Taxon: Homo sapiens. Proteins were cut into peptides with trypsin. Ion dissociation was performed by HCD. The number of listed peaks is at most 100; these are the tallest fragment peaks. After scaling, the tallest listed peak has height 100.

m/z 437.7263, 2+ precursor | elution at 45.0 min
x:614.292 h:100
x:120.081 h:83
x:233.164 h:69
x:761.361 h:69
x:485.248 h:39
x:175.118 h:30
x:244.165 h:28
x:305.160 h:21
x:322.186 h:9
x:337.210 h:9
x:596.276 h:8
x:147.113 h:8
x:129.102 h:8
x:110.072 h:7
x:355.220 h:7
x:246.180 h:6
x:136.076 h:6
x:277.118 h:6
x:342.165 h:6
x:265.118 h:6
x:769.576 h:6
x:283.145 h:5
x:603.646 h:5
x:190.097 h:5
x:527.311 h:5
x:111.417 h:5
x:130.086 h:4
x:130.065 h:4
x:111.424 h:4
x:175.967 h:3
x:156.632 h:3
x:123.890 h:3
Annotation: {"175.118": "y1", "322.186": "y2", "485.248": "y3", "614.292": "y4", "761.361": "y5", "305.160": "y2-NH3", "596.276": "y4-H2O", "233.164": "a2", "277.118": "internal FE", "120.081": "imm F", "136.076": "imm Y"}
Likeliest peptide: IFEYFR
Probability: 99%
Other candidates: none found
PTMs: none; Elemental formula: C44H59N9O10; Monoisotopic mass: 873.4385 Da; Precursor error: -0.5 ppm; Protein match: H(+)/Cl(-) exchange transporter 7 (CLCN7, P51798); Location: 275-280; Protein's organism: Homo sapiens; Precursor neutral mass: 873.438 Da; Residues the ladder does not order: none